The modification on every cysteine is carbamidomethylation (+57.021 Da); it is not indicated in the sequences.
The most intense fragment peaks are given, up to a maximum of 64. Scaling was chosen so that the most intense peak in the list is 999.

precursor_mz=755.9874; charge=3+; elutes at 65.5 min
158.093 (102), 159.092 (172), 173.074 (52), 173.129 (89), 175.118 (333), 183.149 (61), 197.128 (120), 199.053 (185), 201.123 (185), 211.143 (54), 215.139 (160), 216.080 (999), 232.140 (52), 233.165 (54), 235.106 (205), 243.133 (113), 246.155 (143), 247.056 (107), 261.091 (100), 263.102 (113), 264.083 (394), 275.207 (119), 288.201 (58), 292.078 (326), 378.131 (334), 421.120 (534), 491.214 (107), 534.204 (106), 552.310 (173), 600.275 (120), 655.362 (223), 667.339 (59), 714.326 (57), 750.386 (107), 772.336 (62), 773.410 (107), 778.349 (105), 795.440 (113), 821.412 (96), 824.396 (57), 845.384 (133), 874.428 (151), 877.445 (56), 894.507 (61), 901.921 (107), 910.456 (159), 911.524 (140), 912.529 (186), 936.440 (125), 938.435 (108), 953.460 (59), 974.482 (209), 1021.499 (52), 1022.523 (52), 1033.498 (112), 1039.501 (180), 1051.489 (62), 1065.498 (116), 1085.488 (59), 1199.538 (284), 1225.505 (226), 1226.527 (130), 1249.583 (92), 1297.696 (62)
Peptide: unidentified
Observed mass: 2264.940 Da

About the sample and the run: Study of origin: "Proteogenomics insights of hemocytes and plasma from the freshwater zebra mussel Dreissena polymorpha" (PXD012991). The sample originates from Dreissena polymorpha. Protease for the digest: trypsin. The measurements were made on Q Exactive.